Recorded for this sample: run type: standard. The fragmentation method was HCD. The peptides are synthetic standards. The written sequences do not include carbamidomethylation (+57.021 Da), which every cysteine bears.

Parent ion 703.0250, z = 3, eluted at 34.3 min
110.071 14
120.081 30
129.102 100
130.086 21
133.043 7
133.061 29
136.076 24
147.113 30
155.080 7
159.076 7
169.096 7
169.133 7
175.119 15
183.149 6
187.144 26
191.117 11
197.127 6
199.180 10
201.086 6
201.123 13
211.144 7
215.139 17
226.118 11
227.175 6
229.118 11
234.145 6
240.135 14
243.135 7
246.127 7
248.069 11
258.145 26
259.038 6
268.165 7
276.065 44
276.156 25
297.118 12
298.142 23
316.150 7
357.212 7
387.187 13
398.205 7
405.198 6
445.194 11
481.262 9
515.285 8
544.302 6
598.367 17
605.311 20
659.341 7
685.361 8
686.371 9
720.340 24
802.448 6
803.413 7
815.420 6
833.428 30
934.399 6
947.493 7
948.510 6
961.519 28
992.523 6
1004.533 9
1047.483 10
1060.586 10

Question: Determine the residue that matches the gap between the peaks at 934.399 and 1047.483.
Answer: The difference is 113.084, which corresponds to leucine or isoleucine (L/I), residue mass 113.084.

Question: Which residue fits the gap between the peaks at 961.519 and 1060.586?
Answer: The spacing comes out at 99.067. That corresponds to valine (V), residue mass 99.068.

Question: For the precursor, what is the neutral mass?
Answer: 2106.053 Da [(m/z − 1.00728) × 3].

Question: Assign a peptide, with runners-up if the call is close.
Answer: DCIDKNSTLVKIDSLEEK, high, 99%

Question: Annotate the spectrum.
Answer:
129.102	y1-H2O
130.086	y1-NH3
133.043	immonium C(cam)
147.113	y1
248.069	a2
258.145	y2-H2O
276.065	b2
276.156	y2
298.142	internal IDS-H2O
316.150	internal IDS
357.212	internal IDK
387.187	y3-H2O
405.198	y3
445.194	internal DSLE
481.262	y8++
605.311	y5
685.361	b12-H2O++
720.340	y6
802.448	y14++
815.420	y7-H2O
833.428	y7
934.399	b8
961.519	y8
1047.483	b9
1060.586	y9